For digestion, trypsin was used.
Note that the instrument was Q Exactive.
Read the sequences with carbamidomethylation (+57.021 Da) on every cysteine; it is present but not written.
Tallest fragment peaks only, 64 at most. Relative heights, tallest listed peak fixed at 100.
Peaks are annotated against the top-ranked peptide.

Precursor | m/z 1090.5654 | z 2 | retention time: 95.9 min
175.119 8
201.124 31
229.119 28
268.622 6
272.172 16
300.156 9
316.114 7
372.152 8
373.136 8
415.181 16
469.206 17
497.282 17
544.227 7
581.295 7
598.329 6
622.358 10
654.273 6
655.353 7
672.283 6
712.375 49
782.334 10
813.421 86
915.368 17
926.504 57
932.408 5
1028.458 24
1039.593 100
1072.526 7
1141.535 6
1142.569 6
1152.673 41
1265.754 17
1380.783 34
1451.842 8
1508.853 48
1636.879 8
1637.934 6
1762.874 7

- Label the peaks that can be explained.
  y11 at 1039.593, y9 at 813.421, y10 at 926.504, y8 at 712.375, y16 at 1508.853, y12 at 1152.673, y14 at 1380.783, a2 at 201.124, b2 at 229.119, b10 at 1028.458, y13 at 1265.754, b9 at 915.368, y5 at 497.282, b4 at 415.181, y2 at 272.172, b8-H2O at 782.334, b3 at 300.156, int DEQ at 373.136, int QGAD at 372.152, y1 at 175.119, b5 at 544.227, int ADE at 316.114, y7 at 655.353, b11 at 1141.535, b6 at 672.283, y6 at 598.329, b6-H2O at 654.273

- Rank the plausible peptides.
  DLADEQGADLILITGGTGPAPR, confident

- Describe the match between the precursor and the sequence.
  m/z (calc) = 1090.5633; error = +1.9 ppm.

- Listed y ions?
  y1, y2, y5, y6, y7, y8, y9, y10, y11, y12, y13, y14 and y16.

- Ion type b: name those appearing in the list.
  b2, b3, b4, b5, b6, b9, b10 and b11.